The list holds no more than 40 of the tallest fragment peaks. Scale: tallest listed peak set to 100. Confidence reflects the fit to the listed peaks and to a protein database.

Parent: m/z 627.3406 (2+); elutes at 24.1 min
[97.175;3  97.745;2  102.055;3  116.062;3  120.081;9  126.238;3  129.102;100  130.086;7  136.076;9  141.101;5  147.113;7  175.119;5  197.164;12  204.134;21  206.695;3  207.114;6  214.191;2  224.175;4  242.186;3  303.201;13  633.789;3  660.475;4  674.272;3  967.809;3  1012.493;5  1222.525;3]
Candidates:
- KLSFTGSTEVGK 90%
Modified residues: none
Explained intensity: 72%
Cleavages seen: 4 of 11
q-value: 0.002
Order taken from the database: K1-L2, S3-E9
Fragment matches: imm(E) 102.055 | imm(F) 120.081 | y1-H2O 129.102 | y1-NH3 130.086 | y1 147.113 | y2 204.134 | a2 214.191 | b2-H2O 224.175 | b2 242.186 | y3 303.201 | y10 1012.493

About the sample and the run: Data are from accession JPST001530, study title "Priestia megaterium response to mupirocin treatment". The sample derives from Priestia megaterium NBRC 15308 = ATCC 14581. Recorded for this sample: strain: NBRC 15308 (ATCC 14581). The protease used was trypsin. Acquisition was done on Q Exactive.